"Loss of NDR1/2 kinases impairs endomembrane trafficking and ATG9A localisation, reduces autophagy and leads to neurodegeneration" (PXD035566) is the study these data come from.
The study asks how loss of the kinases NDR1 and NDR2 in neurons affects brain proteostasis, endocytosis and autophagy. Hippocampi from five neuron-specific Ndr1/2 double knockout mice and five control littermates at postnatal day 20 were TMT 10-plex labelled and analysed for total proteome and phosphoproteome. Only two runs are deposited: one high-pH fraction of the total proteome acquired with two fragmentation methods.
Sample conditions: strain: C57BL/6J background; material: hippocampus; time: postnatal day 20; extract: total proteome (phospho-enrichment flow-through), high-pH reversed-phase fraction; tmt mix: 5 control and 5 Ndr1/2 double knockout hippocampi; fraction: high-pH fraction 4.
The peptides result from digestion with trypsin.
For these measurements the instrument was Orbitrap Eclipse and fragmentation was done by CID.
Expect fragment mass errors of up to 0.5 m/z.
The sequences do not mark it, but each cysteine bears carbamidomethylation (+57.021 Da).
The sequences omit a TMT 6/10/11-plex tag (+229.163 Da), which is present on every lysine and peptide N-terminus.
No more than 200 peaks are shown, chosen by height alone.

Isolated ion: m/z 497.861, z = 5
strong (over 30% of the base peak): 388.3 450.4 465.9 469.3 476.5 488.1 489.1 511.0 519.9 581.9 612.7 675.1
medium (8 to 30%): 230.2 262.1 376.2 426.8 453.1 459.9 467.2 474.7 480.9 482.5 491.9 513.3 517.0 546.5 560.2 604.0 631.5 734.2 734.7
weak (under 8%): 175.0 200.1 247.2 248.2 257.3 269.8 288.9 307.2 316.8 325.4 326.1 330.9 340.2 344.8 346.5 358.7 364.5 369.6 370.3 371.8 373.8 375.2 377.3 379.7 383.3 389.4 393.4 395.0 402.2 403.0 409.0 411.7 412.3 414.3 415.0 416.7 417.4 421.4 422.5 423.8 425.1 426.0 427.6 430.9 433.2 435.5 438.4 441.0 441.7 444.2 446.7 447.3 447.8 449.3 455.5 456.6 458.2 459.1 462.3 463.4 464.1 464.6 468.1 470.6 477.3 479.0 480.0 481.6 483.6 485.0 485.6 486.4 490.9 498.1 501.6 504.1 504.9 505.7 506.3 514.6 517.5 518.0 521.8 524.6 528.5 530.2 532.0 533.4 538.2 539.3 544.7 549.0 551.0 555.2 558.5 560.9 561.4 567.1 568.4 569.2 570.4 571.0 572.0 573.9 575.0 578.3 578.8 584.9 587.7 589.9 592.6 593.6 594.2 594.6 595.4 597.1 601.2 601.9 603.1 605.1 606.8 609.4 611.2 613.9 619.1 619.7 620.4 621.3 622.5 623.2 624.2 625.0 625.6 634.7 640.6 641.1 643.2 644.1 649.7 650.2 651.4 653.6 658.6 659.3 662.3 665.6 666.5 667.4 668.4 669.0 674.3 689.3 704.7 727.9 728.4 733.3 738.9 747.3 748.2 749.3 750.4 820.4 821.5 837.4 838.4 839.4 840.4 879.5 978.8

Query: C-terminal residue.
That is arginine (R).

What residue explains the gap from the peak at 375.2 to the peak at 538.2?
The step is 163.0; tyrosine (Y) has residue mass 163.1 and matches it.

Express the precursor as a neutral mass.
By the relation M = (m/z − 1.00728) × 5, M is 2484.269 Da.

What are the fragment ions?
375.2 y3 +AER, 538.2 y4 +Y, 581.9 y9^2, 631.5 y10^2 +V, 675.1 y11^2 +S, 450.4 y11^3, 517.0 y13^3 +TV, 414.3 b2 +AL, 469.3 b7^2, 519.9 b8^2 +T, 604.0 b10-18^2, 513.3 b3 or y8^2, 612.7 b10^2 or y16^3

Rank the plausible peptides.
ALVHDGDTVSVHRPSFYAER
Reliability: 98%

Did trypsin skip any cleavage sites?
No missed sites.

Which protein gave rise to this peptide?
Phosphatidylinositol 4-phosphate 5-kinase type-1 gamma (Pip5k1c, O70161), residues 415 to 434.